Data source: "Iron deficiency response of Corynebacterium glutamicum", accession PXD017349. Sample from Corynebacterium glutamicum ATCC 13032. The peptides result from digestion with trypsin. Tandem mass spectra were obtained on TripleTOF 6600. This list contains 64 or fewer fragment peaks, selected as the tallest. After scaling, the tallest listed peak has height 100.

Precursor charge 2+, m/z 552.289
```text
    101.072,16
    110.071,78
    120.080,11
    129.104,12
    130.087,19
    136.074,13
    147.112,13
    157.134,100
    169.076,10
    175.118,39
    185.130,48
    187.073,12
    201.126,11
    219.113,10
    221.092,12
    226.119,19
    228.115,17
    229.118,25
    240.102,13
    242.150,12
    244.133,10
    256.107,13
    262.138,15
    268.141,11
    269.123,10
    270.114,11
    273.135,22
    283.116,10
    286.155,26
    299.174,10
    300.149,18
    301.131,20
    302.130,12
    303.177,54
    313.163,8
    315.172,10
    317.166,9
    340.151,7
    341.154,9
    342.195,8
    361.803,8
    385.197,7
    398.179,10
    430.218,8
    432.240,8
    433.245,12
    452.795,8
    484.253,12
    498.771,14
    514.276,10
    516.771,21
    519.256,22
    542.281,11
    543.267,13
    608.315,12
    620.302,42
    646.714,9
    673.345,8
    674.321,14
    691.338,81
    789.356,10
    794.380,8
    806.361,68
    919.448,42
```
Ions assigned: 101.072 -> Q immonium | 157.134 -> a2 | 175.118 -> y1 | 185.130 -> b2 | 187.073 -> int. DA | 201.126 -> int. LD-CO | 229.118 -> int. LD | 286.155 -> y2-NH3 | 303.177 -> y2 | 516.771 -> y9(2+) | 519.256 -> y4 | 620.302 -> y5 | 674.321 -> y6-NH3 | 691.338 -> y6 | 806.361 -> y7 | 919.448 -> y8
Suggested sequence: ALLDATSEQR - very high, 99%
Modifications: none | Formula: C45H78N14O18 | Theoretical neutral mass: 1102.5619 Da | Share of listed intensity explained: 50% | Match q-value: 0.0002 | Protein: Distinct helicase family with a unique C-terminal domain including a metal-binding cysteine cluster (Cgl0737, Q8NSD9) | Protein positions: 530-539 | Protein's organism: Corynebacterium glutamicum